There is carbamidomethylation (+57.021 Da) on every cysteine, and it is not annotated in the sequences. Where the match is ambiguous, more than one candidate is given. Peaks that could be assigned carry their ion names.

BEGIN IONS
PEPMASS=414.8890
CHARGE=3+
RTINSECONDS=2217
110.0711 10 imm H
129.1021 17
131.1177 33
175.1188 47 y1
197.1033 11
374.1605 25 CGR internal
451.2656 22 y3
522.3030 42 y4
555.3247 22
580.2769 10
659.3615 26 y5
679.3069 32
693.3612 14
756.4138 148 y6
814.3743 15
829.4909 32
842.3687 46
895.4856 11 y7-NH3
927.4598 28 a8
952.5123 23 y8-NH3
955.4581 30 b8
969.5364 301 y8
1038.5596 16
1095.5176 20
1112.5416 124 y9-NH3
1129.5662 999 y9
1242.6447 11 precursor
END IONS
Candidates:
  LCGRPHAYIR - fairly confident, 95%
Modifications: only the fixed ones | Precursor mass error: +0.0 ppm | Matched intensity: 87% | Bond coverage: 8 of 9

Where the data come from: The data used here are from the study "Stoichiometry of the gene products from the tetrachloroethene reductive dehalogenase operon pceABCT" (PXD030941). Digestion: trypsin. Spectrometer: Orbitrap Exploris 480.